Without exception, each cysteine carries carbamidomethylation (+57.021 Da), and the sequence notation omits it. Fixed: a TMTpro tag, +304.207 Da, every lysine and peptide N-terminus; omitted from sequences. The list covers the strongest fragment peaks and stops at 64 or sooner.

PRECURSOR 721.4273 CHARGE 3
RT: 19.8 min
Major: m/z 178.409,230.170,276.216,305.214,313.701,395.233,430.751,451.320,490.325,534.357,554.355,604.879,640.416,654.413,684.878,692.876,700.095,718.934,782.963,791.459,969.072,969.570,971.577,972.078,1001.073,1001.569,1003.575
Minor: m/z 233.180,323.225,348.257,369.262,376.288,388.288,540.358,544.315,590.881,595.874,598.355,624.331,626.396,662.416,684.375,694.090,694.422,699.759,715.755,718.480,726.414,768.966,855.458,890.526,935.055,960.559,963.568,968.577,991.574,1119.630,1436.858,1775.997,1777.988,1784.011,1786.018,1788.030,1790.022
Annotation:
- tag ion, 305.214
- b1 2+, 369.262
- y1, 451.320
- b3 2+, 490.325
- y2-CH4SO, 534.357
- b4 2+, 554.355
- b5-H2O 2+, 595.874
- y2, 598.355
- b5 2+, 604.879
- b6 2+, 654.413
- y3-CH4SO, 662.416
- prec-CH4SO 3+, 700.095
- prec-NH3 3+, 715.755
- b7 2+, 718.934
- y3, 726.414
- b8 2+, 782.963
- y4-CH4SO, 791.459
- y4, 855.458
- y5-CH4SO, 890.526
- y6-CH4SO, 991.574
- y7-CH4SO, 1119.630
- b7, 1436.858
Call: KLEQTVEQM[+15.9949]K
Estimated confidence: confident, 99%
Modified residues: oxidation on M9
Molecular formula: C76[13C]21H167N17[15N]6O28S
Calculated monoisotopic mass: 2161.2598 Da
Error: +0.1 ppm
Bonds covered: 8 of 9
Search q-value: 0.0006
Source protein: Calcium-binding and coiled-coil domain-containing protein 2 (CALCOCO2, Q13137)
Measured neutral mass: 2161.260 Da
Order taken from the database: L2-E3

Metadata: Source organism: Homo sapiens. Sample details: strain: HCT116; material: cell lysate; extract: soluble fraction after 48-58 °C heat gradient; multiplexed treatments: water control, O-acetyl-ADP-ribose, ADP-ribose, nicotinamide, NAD, AMP (1 mM each). Digestion protease: trypsin. Instrument: Orbitrap Fusion Lumos (fragmentation by HCD).